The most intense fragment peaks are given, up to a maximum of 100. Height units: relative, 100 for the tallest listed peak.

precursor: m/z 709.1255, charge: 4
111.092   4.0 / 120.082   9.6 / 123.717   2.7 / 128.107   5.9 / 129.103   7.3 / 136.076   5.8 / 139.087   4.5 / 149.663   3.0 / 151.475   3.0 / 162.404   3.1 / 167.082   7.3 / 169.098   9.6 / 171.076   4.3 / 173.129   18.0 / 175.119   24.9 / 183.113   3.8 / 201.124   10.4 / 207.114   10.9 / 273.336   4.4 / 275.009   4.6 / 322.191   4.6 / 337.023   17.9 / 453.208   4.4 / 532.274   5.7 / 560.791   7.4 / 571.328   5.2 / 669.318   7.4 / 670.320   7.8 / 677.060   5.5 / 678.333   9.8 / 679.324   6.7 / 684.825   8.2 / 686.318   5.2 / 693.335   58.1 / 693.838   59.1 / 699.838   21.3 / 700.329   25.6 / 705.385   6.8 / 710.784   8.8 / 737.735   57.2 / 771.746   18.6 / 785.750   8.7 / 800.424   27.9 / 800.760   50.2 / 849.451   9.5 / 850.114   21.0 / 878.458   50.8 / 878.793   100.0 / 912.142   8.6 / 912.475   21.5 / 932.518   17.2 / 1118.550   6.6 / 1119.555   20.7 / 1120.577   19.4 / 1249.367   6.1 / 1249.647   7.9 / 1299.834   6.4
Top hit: VTSFSTPPTPERNNRPAFFSPSLKR
Chance of being right: 0.90
Mods: none | Molecular formula: C127H197N37O37 | Calculated monoisotopic mass: 2832.4671 Da | Precursor mass error: +2.0 ppm | Share of listed intensity explained: 45% | Bond coverage: 7 of 24 | Protein: Uncharacterized protein KIAA0930 (KIAA0930, Q6ICG6) | Location: 285-309 | Protein's organism: Homo sapiens | Stretches of unproven order: S5-T6, P8-K24
Fragment ions:
mz,ion
120.082,immonium F
173.129,a2
175.119,y1
183.113,b2-H2O
201.124,b2
705.385,y18(3+)
737.735,y19(3+)
800.424,y21(3+)
800.760,y21(3+)+i
849.451,y22(3+)
878.458,y23(3+)
878.793,y23(3+)+i
912.142,y24(3+)
912.475,y24(3+)+i

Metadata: The biological material was derived from Homo sapiens. The digesting enzyme was trypsin. Fragmented using HCD.